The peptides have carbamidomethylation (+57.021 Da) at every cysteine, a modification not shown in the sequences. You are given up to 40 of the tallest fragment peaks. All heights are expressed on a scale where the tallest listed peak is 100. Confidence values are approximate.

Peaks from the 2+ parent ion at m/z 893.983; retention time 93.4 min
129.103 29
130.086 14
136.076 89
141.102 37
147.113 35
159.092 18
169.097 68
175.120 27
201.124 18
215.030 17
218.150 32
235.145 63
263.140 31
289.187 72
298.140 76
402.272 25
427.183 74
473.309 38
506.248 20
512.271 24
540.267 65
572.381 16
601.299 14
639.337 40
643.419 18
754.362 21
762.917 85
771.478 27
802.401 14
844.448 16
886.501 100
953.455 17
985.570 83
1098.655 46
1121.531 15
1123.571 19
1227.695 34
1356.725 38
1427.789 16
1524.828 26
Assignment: VYPAEELVDQAVAIAAK (very high)
Modifications: none
Calculated mass: 1785.9513 Da
Matched intensity: 85%
Bond coverage: 15 of 16
From protein: Probable enoyl-CoA hydratase, mitochondrial (Esi_0030_0175, D8LKM6)
Protein positions: 215-231
Observed mass: 1785.951 Da
Residues whose order the peaks leave open: A4-E5
Fragment matches:
129.103 → y1-H2O
130.086 → y1-NH3
136.076 → imm(Y)
141.102 → internal PA-CO
147.113 → y1
169.097 → internal PA
201.124 → y2-NH3
218.150 → y2
235.145 → a2
263.140 → b2
289.187 → y3
298.140 → internal PAE
402.272 → y4
427.183 → internal PAEE
473.309 → y5
540.267 → internal PAEEL
572.381 → y6
639.337 → internal PAEELV
643.419 → y7
762.917 → y15++
771.478 → y8
802.401 → b7
844.448 → y16++
886.501 → y9
985.570 → y10
1098.655 → y11
1227.695 → y12
1427.789 → y14
1524.828 → y15

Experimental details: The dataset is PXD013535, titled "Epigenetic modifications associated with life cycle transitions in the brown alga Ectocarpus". Material from Ectocarpus siliculosus was analysed. The proteins were cleaved with trypsin. The mass spectrometer used was Q Exactive HF-X, with HCD as the fragmentation method.